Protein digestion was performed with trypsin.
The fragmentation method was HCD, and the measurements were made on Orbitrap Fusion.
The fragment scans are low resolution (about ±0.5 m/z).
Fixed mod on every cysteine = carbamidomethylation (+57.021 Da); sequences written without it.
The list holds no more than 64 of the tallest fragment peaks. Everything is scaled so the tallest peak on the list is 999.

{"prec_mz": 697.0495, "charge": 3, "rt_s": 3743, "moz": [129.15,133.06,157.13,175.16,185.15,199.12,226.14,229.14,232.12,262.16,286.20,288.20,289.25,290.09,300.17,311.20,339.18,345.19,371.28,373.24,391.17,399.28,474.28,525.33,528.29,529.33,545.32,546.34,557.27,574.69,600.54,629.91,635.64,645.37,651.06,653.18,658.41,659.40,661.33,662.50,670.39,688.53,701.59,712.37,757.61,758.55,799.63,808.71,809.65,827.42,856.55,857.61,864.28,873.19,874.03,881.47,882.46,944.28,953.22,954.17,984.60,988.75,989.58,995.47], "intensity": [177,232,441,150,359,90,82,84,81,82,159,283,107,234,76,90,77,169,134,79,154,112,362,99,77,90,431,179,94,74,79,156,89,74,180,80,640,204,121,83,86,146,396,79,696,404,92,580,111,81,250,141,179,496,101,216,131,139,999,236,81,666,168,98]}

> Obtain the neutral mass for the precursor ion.
First m/z − 1.00728, then × 3: 2088.127 Da.

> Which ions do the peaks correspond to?
953.22 → y(17)++
757.61 → y(7)
988.75 → y(18)++
658.41 → y(6)
808.71 → y(15)++ or b(15)++
873.19 → y(16)++
157.13 → a(2) or y(1)-H2O
545.32 → y(5)
758.55 → y(7) isotope
701.59 → y(13)++
474.28 → y(4)
185.15 → b(2)
288.20 → y(2)
856.55 → y(8)
659.40 → y(6) isotope
651.06 → y(12)++
546.34 → y(5) isotope
345.19 → b(3)
175.16 → y(1)
857.61 → y(8) isotope
399.28 → y(3)-H2O
557.27 → b(5)-H2O
799.63 → b(15)-H2O++ or y(15)-H2O++
670.39 → b(6)-H2O
984.60 → y(9)
600.54 → y(11)++
528.29 → y(5)-NH3

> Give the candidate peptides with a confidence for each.
IACETLTTTNKVVLAGEIR
Certainty: 0.99

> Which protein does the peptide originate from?
S-adenosylmethionine synthase (metK, A0ABU5LQD6, Sphingomonas sanguinis), residues 41 to 59.

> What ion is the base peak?
The peak at m/z 953.22 is the ion y(17)++, which here means the last 17 residues (CETLTTTNKVVLAGEIR), charge 2+.

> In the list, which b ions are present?
b2 and b3.